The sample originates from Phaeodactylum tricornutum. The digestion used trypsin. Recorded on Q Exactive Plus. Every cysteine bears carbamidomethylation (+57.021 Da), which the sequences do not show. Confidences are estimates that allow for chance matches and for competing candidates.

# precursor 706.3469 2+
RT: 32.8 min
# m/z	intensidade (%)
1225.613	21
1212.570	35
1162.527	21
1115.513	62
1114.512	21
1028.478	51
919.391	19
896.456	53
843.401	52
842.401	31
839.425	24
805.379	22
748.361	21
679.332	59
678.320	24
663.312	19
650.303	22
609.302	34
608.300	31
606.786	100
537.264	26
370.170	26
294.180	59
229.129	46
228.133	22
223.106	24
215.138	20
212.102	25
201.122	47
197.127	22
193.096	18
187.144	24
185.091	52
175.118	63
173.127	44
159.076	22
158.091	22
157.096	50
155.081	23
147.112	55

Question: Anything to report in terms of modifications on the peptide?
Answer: No.

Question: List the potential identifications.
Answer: ISPSGQYAAGADFK (99%)

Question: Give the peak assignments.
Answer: y1+ at 147.112; a2+ at 173.127; b2+ at 201.122; y2+ at 294.180; int. PSGQ at 370.170; y5+ at 537.264; y6+ at 608.300; y7+ at 679.332; y8+ at 842.401; y11+ at 1114.512

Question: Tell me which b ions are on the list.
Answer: b2.

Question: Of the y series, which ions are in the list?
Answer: y1, y2, y5, y6, y7, y8 and y11.

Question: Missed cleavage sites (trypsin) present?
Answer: No site was missed.